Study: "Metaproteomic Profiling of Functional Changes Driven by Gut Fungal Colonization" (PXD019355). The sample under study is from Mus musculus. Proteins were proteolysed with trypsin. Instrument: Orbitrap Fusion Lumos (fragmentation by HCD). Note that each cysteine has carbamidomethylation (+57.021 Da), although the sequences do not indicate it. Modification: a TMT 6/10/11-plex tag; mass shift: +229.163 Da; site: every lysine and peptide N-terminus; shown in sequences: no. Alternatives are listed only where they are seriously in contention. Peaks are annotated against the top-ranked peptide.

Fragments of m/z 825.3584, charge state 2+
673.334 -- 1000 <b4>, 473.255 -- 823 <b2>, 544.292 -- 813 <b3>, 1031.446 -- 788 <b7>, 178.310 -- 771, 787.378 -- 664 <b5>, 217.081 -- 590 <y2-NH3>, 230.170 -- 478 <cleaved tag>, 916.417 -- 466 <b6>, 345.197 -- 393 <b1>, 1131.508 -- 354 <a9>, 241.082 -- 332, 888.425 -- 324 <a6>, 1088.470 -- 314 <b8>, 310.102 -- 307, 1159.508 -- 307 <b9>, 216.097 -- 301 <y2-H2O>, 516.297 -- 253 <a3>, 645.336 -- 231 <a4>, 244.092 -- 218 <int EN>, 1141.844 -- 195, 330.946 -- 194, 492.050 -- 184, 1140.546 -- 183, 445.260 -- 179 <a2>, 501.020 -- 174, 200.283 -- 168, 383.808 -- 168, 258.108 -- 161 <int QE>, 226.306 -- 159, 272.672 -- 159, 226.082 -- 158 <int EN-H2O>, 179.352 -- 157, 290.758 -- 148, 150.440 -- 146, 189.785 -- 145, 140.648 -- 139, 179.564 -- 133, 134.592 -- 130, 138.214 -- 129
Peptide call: DQAENEDGAQENT, probability 99%
PTMs: only the fixed ones | Elemental formula: C61[13C]4H101N18[15N]O31 | Error: +0.4 ppm | Share of listed intensity explained: 68% | Cleavages seen: 9 of 12 | Protein's organism: Mus musculus | Termini: one end was not made by the enzyme | Stretches of unproven order: Q10-T13